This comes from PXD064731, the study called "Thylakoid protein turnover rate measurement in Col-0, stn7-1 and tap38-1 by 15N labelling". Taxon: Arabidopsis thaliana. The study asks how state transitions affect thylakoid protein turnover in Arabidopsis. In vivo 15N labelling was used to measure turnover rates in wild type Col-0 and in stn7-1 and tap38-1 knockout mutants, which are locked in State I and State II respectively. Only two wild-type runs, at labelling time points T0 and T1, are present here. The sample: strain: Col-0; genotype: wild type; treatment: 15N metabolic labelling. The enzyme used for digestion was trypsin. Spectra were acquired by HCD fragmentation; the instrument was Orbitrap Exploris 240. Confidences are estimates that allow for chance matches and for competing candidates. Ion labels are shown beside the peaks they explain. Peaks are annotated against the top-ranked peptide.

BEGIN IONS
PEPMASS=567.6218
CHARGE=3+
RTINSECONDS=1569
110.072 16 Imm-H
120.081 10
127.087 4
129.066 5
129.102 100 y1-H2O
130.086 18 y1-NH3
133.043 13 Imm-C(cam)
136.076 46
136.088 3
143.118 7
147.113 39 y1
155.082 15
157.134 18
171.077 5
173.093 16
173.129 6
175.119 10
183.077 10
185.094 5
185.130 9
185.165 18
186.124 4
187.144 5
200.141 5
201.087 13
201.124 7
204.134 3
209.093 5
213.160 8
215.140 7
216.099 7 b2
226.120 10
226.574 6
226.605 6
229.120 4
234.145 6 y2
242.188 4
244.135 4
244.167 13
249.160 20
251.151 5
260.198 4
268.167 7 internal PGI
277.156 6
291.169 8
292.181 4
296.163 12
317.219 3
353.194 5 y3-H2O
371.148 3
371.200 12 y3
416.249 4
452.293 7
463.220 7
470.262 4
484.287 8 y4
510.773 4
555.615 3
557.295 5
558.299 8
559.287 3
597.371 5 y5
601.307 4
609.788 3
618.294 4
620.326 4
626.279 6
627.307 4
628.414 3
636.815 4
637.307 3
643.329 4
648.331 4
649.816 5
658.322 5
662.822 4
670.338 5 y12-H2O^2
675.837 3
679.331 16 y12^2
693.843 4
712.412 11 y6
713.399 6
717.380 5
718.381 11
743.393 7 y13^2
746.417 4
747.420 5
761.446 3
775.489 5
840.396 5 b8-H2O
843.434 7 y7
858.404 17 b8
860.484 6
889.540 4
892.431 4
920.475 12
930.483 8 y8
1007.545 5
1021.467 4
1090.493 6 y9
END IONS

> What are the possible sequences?
TNKPGIC(cam)SMDILHSK - 99%